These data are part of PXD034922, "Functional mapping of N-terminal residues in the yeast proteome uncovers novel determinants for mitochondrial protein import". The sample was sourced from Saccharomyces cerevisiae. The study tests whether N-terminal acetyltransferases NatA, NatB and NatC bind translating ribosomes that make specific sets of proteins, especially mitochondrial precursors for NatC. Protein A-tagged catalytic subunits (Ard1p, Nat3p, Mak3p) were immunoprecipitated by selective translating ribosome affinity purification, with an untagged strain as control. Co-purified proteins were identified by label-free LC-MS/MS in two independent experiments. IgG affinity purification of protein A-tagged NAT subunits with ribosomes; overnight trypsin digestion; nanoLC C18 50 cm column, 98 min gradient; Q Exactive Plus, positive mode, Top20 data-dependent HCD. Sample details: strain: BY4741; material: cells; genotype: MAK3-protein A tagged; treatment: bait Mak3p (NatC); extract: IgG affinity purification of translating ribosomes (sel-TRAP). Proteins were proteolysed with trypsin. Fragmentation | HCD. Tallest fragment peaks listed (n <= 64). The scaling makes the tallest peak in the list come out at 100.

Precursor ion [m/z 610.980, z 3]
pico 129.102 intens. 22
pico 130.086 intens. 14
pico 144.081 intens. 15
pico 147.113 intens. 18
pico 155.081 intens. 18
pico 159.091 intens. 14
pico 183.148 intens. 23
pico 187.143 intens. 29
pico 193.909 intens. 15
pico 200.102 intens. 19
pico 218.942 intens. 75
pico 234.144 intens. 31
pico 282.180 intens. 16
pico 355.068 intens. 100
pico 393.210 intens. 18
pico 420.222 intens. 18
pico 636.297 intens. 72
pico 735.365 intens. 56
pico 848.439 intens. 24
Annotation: y1 +K at 147.113, y2 +S at 234.144, y3 +W at 420.222, y5 +SE at 636.297, y6 +V at 735.365, b2 +QA at 200.102, y1-H2O at 129.102, y1-NH3 at 130.086, b4-NH3 at 393.210, API internal at 282.180, immonium W at 159.091
Top hit: QAPIAANESTIVSEWSK [0.90]
Mods: none
Formula: C80H127N21O28
Calculated mass: 1829.9159 Da
Cleavages seen: 6 of 16
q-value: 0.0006
Protein match: Nuclear GTP-binding protein NUG1 (NUG1, P40010)
Taxon: Saccharomyces cerevisiae